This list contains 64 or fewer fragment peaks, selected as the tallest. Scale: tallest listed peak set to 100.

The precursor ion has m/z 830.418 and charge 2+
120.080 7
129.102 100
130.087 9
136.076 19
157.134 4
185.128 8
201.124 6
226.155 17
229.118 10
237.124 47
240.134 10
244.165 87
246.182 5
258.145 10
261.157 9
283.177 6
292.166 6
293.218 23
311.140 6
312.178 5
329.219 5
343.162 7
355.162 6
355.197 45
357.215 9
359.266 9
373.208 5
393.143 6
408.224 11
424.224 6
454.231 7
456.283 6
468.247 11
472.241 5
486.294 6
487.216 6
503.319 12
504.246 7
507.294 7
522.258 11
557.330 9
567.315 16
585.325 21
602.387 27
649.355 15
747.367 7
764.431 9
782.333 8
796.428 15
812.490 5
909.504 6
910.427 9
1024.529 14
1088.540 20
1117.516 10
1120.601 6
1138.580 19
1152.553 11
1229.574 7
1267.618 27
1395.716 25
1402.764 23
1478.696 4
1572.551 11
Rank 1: TYKENDIFYIEPK, probability 99%
Formula: C78H114N16O24
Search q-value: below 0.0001
Observed mass: 1658.821 Da
Residues the ladder does not order: T1-Y2, P12-K13
Ion assignments:
* 244.165 = y2 +PK
* 373.208 = y3 +E
* 486.294 = y4 +I
* 649.355 = y5 +Y
* 796.428 = y6 +F
* 909.504 = y7 +I
* 1024.529 = y8 +D
* 1138.580 = y9 +N
* 1267.618 = y10 +E
* 1395.716 = y11 +K
* 522.258 = b4
* 129.102 = y1-H2O
* 130.087 = y1-NH3
* 226.155 = y2-H2O
* 355.197 = y3-H2O
* 504.246 = b4-H2O
* 237.124 = a2
* 201.124 = int DI-CO
* 229.118 = int DI
* 240.134 = int KE-H2O
* 258.145 = int KE
* 292.166 = int YK
* 311.140 = int FY
* 343.162 = int NDI
* 424.224 = int IFY
* 487.216 = int KEND
* 120.080 = immonium F
* 136.076 = immonium Y

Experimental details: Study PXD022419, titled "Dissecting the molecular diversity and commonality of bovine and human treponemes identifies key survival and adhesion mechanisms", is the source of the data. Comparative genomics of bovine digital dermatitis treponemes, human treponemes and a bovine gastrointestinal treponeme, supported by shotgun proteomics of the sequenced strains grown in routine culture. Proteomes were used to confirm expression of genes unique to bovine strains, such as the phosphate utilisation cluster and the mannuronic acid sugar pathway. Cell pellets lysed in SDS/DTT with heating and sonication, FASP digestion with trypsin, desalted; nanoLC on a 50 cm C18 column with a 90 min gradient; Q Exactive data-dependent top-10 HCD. Digestion of the proteins employed trypsin. Analysis was carried out on Q Exactive.